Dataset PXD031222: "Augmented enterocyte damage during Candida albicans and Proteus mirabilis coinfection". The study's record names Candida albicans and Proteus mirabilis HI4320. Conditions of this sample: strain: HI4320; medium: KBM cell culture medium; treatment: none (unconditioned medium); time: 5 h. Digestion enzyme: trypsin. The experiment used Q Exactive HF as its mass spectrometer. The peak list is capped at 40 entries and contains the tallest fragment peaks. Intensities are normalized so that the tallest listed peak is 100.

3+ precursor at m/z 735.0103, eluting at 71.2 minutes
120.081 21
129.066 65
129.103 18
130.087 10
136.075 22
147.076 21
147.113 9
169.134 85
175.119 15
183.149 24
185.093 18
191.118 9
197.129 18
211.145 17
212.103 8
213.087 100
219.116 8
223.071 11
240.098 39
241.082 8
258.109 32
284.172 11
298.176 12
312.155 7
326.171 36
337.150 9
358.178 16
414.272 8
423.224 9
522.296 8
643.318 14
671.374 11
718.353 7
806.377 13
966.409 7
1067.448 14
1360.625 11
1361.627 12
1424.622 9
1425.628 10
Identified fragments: 147.113: y_1, 284.172: y_2, 643.318: y_6, 806.377: y_7, 966.409: y_8, 1067.448: y_9, 1424.622: y_12, 258.109: b_2, 129.103: y_1-H2O, 130.087: y_1-NH3, 1360.625: y_12-CH4SO, 240.098: b_2-H2O, 241.082: b_2-NH3, 337.150: b_3-H2O, 312.155: internal VPD, 326.171: internal PDI, 358.178: internal PIM[Oxidation], 423.224: internal PDIP, 522.296: internal PVPDI, 136.075: imm. Y, 1361.627: y_12-CH4SO 13C, 1425.628: y_12 13C
Candidates:
1. EQPVPDIPIM[Oxidation]TC[Carbamidomethyl]YGSNTHK, probability 0.90
Precursor error: +0.2 ppm
Intensity explained: 41%
From protein: Plasmid stability/partitioning protein (PMIP34, B1VJ75)
Location: 52-70
Protein's organism: Proteus mirabilis
Order taken from the database: E1-Q2, P3-I7, P8-M10, G14-T17